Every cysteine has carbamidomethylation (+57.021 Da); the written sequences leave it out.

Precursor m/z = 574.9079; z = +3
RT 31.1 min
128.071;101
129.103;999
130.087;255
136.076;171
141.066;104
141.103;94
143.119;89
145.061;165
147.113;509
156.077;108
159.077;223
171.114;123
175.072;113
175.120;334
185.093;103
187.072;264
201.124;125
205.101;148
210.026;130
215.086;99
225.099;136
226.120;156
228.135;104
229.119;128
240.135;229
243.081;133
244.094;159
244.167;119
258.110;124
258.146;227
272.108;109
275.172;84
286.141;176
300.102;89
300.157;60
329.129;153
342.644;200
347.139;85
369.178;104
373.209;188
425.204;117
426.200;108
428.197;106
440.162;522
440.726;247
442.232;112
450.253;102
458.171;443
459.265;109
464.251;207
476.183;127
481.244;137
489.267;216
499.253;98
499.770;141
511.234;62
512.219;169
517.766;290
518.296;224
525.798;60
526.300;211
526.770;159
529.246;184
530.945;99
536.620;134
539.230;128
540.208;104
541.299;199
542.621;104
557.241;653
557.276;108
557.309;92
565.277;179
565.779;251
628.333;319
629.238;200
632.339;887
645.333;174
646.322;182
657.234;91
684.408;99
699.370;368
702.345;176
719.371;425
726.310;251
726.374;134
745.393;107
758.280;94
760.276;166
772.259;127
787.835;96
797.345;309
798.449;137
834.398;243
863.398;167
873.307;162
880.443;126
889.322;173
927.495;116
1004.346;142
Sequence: MTSHN[+0.9840]GMEDSGGGGTGVK
Reliability: likely, 80%
Alternative assignments: nothing close
Observed mass: 1721.702 Da
Fragment ions: y1-H2O 129.103; y1-NH3 130.087; y1 147.113; a2 205.101; b2-H2O 215.086; int(TGV-H2O) 240.135; int(TGV) 258.146; y6 518.296; y12-NH3²⁺ 539.230; y7-H2O 557.309; b6 629.238; y8 632.339; y9-NH3 702.345; y9 719.371; b7 760.276; y10 834.398; b8 889.322; b9 1004.346

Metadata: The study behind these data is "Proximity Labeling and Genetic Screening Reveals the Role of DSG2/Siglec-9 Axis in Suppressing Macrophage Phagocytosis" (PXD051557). Source species: Homo sapiens. Experimental condition: strain: A375 melanoma cell line; material: cells; extract: streptavidin enrichment of biotinylated proteins. The digest was prepared with trypsin. Spectra from Q Exactive, fragmentation method HCD.